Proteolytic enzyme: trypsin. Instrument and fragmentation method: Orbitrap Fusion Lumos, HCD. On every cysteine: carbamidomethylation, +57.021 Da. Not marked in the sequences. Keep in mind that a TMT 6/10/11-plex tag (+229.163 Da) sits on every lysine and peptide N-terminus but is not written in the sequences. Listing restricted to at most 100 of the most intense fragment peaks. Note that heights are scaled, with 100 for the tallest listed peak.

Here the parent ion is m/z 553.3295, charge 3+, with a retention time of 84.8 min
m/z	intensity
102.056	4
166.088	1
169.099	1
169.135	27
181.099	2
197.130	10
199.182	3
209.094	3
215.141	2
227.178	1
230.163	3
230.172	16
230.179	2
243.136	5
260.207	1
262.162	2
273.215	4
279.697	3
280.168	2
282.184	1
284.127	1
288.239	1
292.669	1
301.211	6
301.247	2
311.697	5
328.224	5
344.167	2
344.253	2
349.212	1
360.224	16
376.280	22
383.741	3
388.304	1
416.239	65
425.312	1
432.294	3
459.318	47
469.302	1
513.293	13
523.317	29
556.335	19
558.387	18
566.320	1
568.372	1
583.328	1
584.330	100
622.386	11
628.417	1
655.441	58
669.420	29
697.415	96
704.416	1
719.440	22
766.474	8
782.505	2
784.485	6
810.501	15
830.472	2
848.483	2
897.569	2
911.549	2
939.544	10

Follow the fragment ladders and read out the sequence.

The precursor m/z of 553.3295 at charge 3+ translates to a neutral mass of 1656.967 Da.

y ions, from the C-terminus, starting at water plus a proton (19.018):
y1 376.280: +357.262 = K(+229.16)
y2 523.317: +147.037 = M(+15.99)
y3 622.386: +99.069 = V
y4 719.440: +97.054 = P
y5 848.483: +129.043 = E
Taking the last y ion from MH+ leaves 809.49 = an open gap

Reading the b ions from the N-terminus, with a proton (1.007) as the start:
b1 301.211: +300.204 = A with the terminal +229.16
b2 416.239: +115.028 = D
b3 513.293: +97.054 = P
b4 584.330: +71.037 = A
b5 697.415: +113.085 = L/I
b6 810.501: +113.086 = L/I
b7 939.544: +129.043 = E

The matched peptide reads ADPAIIEPVM(ox)K and has a calculated mass of 1656.953 Da. The mass differences alone cannot distinguish L from I.

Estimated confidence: 99%
Peak identities: 376.280 = y1 +K, 523.317 = y2 +M(ox), 262.162 = y2(2+), 622.386 = y3 +V, 311.697 = y3(2+), 719.440 = y4 +P, 360.224 = y4(2+), 848.483 = y5 +E, 301.211 = b1 +A, 416.239 = b2 +D, 513.293 = b3 +P, 584.330 = b4 +A, 697.415 = b5 +I, 810.501 = b6 +I, 939.544 = b7 +E, 459.318 = y2-CH4SO, 230.163 = y2-CH4SO(2+), 558.387 = y3-CH4SO, 279.697 = y3-CH4SO(2+), 655.441 = y4-CH4SO, 328.224 = y4-CH4SO(2+), 784.485 = y5-CH4SO, 830.472 = y5-H2O, 897.569 = y6-CH4SO, 566.320 = b4-H2O, 273.215 = a1, 556.335 = a4, 669.420 = a5, 782.505 = a6, 911.549 = a7, 169.099 = int. PA, 169.135 = int. PV-CO, 197.130 = int. PV, 199.182 = int. II-CO, 215.141 = int. IE-CO, 227.178 = int. II, 243.136 = int. IE, 282.184 = int. PAI, 284.127 = int. DPA, 344.167 = int. PVM(ox), 102.056 = immonium E, 230.172 = tag ion